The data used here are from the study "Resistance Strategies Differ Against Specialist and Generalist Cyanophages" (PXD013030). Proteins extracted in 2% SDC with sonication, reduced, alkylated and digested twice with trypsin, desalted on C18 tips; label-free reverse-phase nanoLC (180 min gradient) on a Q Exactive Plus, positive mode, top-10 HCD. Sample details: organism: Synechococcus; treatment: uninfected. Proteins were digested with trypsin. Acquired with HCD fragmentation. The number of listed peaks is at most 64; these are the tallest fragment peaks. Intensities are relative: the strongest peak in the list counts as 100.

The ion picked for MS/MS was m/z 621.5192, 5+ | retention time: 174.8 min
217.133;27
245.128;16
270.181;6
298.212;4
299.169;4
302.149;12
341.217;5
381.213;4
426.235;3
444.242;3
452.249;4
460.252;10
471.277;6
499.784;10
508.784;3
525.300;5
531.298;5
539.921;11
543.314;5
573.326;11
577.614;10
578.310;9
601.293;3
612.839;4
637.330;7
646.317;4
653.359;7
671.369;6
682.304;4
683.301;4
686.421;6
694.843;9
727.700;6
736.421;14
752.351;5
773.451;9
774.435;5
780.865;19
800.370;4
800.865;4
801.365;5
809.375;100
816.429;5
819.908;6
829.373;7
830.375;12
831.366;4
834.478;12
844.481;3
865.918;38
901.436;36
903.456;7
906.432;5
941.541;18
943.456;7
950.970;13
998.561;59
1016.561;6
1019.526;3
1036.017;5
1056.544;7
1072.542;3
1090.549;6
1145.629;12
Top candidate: ALTTGVQYAQGLVALGGDDEQLEKDNNKR
Est. probability: 0.99
Mods: none; Elemental formula: C131H215N39O48; Calculated mass: 3102.5582 Da; Precursor mass error: +0.5 ppm; Bonds covered: 18 of 28; Order not shown by the fragments: A1-G5, Y8-Q10, E20-Q21, N26-R29
Labelled peaks: y14^2 at 809.38, y15^2 at 865.92, y16^2 at 901.44, y13^2 at 780.87, y17^2 at 950.97, y14^3 at 539.92, y15^3 at 577.61, y11^2 at 694.84, y7 at 903.46, b7-H2O at 653.36, y10^2 at 637.33, b11 at 1090.55, b7 at 671.37, y8 at 1016.56, int GLV at 270.18, b6-H2O at 525.30, y6 at 774.44, y12^2 at 752.35, b6 at 543.31, y19^2 at 1036.02, b8-H2O at 816.43, y14-NH3^2+i at 801.37, int GLVA at 341.22, y4 at 531.30, y14-NH3^2 at 800.87, int QGL at 299.17, y5 at 646.32, y14-H2O^2 at 800.37, b5 at 444.24, y8^2 at 508.78, y16^3 at 601.29, b11-H2O at 1072.54, b5-H2O at 426.24
Further peaks fit a co-eluting peptide: PFGPASLLGVER [z=2] - b2 at 245.13, b3 at 302.15, y4 at 460.25, y6 at 686.42, y7 at 773.45, y9 at 941.54, y10 at 998.56, y11 at 1145.63